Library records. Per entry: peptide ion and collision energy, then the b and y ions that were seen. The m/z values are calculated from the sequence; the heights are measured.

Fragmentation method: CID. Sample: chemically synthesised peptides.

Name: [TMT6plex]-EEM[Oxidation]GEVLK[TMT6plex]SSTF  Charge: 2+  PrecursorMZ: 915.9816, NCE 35
488.255: I = 50 [b2]
695.886: I = 100 [b8++]
739.402: I = 50 [b9++]
782.918: I = 100 [b10++]
798.456: I = 50 [y5]
821.355: I = 50 [b5]
833.442: I = 100 [b11++]
1010.608: I = 50 [y7]
1196.672: I = 50 [y9]

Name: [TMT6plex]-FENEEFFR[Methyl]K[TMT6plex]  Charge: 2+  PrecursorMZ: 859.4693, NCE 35
376.276: I = 100 [y1]
377.239: I = 49 [b1]
420.768: I = 4 [y4++]
485.290: I = 19 [y5++]
506.281: I = 69 [b2]
546.393: I = 11 [y2]
549.811: I = 2 [y6++]
606.832: I = 76 [y7++]
620.324: I = 33 [b3]
671.354: I = 1 [y8++]
671.835: I = 25 [b8++]
693.461: I = 14 [y3]
749.367: I = 76 [b4]
840.529: I = 83 [y4]
878.409: I = 72 [b5]
969.572: I = 70 [y5]
1025.478: I = 29 [b6]
1098.615: I = 28 [y6]
1172.546: I = 42 [b7]
1212.657: I = 84 [y7]
1341.700: I = 50 [y8]
1342.663: I = 46 [b8]

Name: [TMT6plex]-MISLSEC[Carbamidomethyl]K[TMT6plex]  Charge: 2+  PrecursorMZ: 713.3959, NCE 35
361.211: I = 69 [b1]
376.276: I = 21 [y1]
433.236: I = 2 [y5++]
474.295: I = 51 [b2]
533.294: I = 4 [y7++]
536.306: I = 55 [y2]
561.327: I = 43 [b3]
665.349: I = 24 [y3]
674.411: I = 30 [b4]
752.381: I = 69 [y4]
761.443: I = 21 [b5]
865.465: I = 31 [y5]
890.485: I = 34 [b6]
952.497: I = 100 [y6]
1050.516: I = 11 [b7]
1065.581: I = 66 [y7]

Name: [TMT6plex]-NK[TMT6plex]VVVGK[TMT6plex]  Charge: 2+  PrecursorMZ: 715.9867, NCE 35
316.221: I = 4 [y4++]
344.213: I = 12 [b1]
376.276: I = 47 [y1]
433.297: I = 100 [y2]
450.308: I = 16 [b4++]
499.842: I = 17 [b5++]
528.352: I = 11 [b6++]
532.366: I = 84 [y3]
544.384: I = 37 [y6++]
631.434: I = 83 [y4]
701.471: I = 81 [b2]
730.502: I = 56 [y5]
800.539: I = 85 [b3]
899.608: I = 92 [b4]
998.676: I = 82 [b5]
1055.698: I = 22 [b6]
1087.760: I = 24 [y6]

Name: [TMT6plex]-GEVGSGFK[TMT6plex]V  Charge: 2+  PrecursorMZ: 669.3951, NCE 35
287.192: I = 8 [b1]
416.234: I = 58 [b2]
461.782: I = 2 [y7++]
475.344: I = 17 [y2]
515.303: I = 28 [b3]
526.303: I = 1 [y8++]
572.324: I = 15 [b4]
610.856: I = 100 [b8++]
622.413: I = 10 [y3]
659.356: I = 8 [b5]
679.434: I = 14 [y4]
716.378: I = 9 [b6]
766.466: I = 14 [y5]
823.488: I = 55 [y6]
863.446: I = 14 [b7]
922.556: I = 36 [y7]
1051.599: I = 6 [y8]

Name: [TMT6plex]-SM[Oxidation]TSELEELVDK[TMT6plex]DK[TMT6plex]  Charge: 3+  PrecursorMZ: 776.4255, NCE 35
317.202: I = 3 [b1]
376.276: I = 47 [y1]
424.784: I = 100 [y3++]
464.238: I = 2 [b2]
482.297: I = 8 [y4++]
491.303: I = 8 [y2]
531.832: I = 4 [y5++]
565.285: I = 2 [b3]
588.374: I = 25 [y6++]
652.317: I = 2 [b4]
652.895: I = 14 [y7++]
717.416: I = 11 [y8++]
781.360: I = 5 [b5]
838.480: I = 4 [y10++]
848.561: I = 8 [y3]
881.996: I = 16 [y11++]
894.444: I = 6 [b6]
918.987: I = 5 [b12++]
932.519: I = 9 [y12++]
963.588: I = 14 [y4]
976.500: I = 76 [b13++]
1006.037: I = 2 [y13++]
1023.487: I = 6 [b7]
1062.656: I = 7 [y5]
1152.529: I = 7 [b8]
1175.740: I = 3 [y6]
1265.613: I = 2 [b9]
1304.783: I = 1 [y7]
1364.682: I = 2 [b10]
1479.709: I = 12 [b11]

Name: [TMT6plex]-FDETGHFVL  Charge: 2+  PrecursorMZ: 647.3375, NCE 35
458.722: I = 33 [b6++]
459.222: I = 22 [y8++]
492.266: I = 3 [b2]
515.298: I = 1 [y4]
532.256: I = 95 [b7++]
572.319: I = 2 [y5]
581.790: I = 100 [b8++]
621.308: I = 3 [b3]
673.367: I = 1 [y6]
722.356: I = 1 [b4]
779.377: I = 4 [b5]
916.436: I = 8 [b6]
917.436: I = 4 [y8]

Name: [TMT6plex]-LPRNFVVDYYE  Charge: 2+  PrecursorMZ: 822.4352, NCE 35
311.124: I = 2 [y2]
343.254: I = 5 [b1]
429.263: I = 2 [b5++]
474.187: I = 1 [y3]
478.798: I = 4 [b6++]
528.332: I = 6 [b7++]
585.845: I = 100 [b8++]
589.214: I = 1 [y4]
596.408: I = 2 [b3]
602.785: I = 1 [y9++]
651.312: I = 1 [y10++]
667.377: I = 32 [b9++]
710.451: I = 3 [b4]
748.909: I = 30 [b10++]
787.351: I = 8 [y6]
857.519: I = 2 [b5]
934.419: I = 1 [y7]
956.588: I = 4 [b6]
1055.656: I = 7 [b7]
1170.683: I = 8 [b8]
1301.616: I = 12 [y10]
1333.747: I = 5 [b9]

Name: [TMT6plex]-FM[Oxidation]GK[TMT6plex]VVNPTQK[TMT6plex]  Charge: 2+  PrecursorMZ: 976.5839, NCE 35
376.276: I = 25 [y1]
377.239: I = 10 [b1]
458.277: I = 1 [y6++]
504.334: I = 12 [y2]
524.274: I = 3 [b2]
605.382: I = 2 [y3]
625.870: I = 5 [b7++]
674.397: I = 1 [b8++]
686.440: I = 4 [y8++]
702.435: I = 100 [y4]
714.951: I = 7 [y9++]
724.920: I = 4 [b9++]
788.468: I = 19 [y10++]
788.950: I = 4 [b10++]
816.478: I = 63 [y5]
915.546: I = 34 [y6]
938.553: I = 18 [b4]
1014.615: I = 19 [y7]
1037.622: I = 19 [b5]
1136.690: I = 33 [b6]
1250.733: I = 51 [b7]
1347.786: I = 1 [b8]
1371.872: I = 4 [y8]
1428.894: I = 8 [y9]
1448.834: I = 10 [b9]
1575.929: I = 7 [y10]
1576.892: I = 17 [b10]